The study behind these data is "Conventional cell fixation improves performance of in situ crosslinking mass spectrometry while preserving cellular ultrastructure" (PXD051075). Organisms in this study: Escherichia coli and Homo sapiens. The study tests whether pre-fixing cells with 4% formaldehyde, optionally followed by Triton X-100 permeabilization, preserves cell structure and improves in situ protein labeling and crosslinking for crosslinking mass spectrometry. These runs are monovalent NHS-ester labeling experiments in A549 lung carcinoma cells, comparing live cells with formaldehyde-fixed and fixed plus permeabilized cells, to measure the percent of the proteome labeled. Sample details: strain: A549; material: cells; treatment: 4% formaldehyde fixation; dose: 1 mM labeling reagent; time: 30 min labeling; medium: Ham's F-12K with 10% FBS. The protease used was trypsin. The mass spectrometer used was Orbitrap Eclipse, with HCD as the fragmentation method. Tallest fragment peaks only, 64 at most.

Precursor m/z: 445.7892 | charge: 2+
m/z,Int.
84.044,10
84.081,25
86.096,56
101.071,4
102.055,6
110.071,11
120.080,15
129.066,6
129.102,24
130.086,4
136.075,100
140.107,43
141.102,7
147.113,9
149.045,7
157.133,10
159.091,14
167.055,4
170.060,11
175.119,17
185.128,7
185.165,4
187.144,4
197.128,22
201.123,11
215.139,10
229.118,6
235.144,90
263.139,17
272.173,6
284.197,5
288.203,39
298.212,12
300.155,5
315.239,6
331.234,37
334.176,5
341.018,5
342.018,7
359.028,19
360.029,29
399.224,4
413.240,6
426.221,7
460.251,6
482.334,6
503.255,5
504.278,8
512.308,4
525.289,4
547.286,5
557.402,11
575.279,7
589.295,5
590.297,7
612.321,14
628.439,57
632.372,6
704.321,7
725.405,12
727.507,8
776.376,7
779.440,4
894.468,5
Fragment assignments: 84.081 = imm(K-NH3), 86.096 = imm(L/I), 129.102 = y1-H2O, 130.086 = y1-NH3, 136.075 = imm(Y), 147.113 = y1, 157.133 = int. AL-CO, 185.128 = int. AL, 235.144 = a2, 263.139 = b2, 284.197 = int. VAL, 298.212 = int. LK[+56.0262], 331.234 = y2, 334.176 = b3, 482.334 = int. ALLK[+56.0262], 557.402 = y4, 628.439 = y5, 727.507 = y6
Sequence: YVALLK[+56.0262]K
Posterior probability: 0.90
PTMs: propionylation on K6; Molecular formula: C44H75N9O10; Theoretical neutral mass: 889.5637 Da; Mass error: +0.2 ppm; Explained intensity: 52%; Bond coverage: 5 of 6; Source protein: Bifunctional glutamate/proline--tRNA ligase (EPRS1, P07814); Residues: 507-513; Organism: Homo sapiens; Neutral mass: 889.564 Da